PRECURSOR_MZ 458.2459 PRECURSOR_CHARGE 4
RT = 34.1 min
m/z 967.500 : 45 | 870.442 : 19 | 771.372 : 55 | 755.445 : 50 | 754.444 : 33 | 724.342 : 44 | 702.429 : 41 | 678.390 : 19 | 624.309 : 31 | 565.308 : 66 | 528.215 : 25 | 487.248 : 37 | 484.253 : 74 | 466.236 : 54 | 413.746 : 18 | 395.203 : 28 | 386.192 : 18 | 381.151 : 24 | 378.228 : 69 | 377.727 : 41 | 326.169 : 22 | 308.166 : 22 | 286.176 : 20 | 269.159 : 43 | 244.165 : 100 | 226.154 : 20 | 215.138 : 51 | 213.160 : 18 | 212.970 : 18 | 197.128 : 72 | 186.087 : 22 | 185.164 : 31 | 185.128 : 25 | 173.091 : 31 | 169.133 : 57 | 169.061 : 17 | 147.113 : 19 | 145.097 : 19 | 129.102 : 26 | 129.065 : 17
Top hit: ASVHAVLGQPVFHGGEPK [99%]
Modifications: none | Chemical formula: C83H128N24O23 | Theoretical neutral mass: 1828.9584 Da | Precursor error: -2.1 ppm | Cleavages seen: 11 of 17 | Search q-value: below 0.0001 | Protein: Acyl-CoA thioesterase 4 (DNAL1, F1MS49) | Order not shown by the fragments: A1-H4, G8-Q9, G14-E16
Fragment ions:
m/z 967.500 : 45 y9 | 870.442 : 19 y8 | 771.372 : 55 y7 | 755.445 : 50 n/a | 754.444 : 33 n/a | 724.342 : 44 n/a | 702.429 : 41 n/a | 678.390 : 19 b7 | 624.309 : 31 y6 | 565.308 : 66 b6 | 528.215 : 25 n/a | 487.248 : 37 y5 | 484.253 : 74 y9++ | 466.236 : 54 b5 | 413.746 : 18 n/a | 395.203 : 28 b4 | 386.192 : 18 y7++ | 381.151 : 24 int(HGGE) | 378.228 : 69 n/a | 377.727 : 41 n/a | 326.169 : 22 n/a | 308.166 : 22 n/a | 286.176 : 20 n/a | 269.159 : 43 n/a | 244.165 : 100 y2 | 226.154 : 20 y2-H2O | 215.138 : 51 n/a | 213.160 : 18 n/a | 212.970 : 18 n/a | 197.128 : 72 n/a | 186.087 : 22 n/a | 185.164 : 31 n/a | 185.128 : 25 n/a | 173.091 : 31 n/a | 169.133 : 57 n/a | 169.061 : 17 n/a | 147.113 : 19 y1 | 145.097 : 19 n/a | 129.102 : 26 y1-H2O | 129.065 : 17 n/a

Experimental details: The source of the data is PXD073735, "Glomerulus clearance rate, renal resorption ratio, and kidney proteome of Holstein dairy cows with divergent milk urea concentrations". The sample originates from Bos taurus. The digestion used trypsin. MS instrument: Q Exactive HF.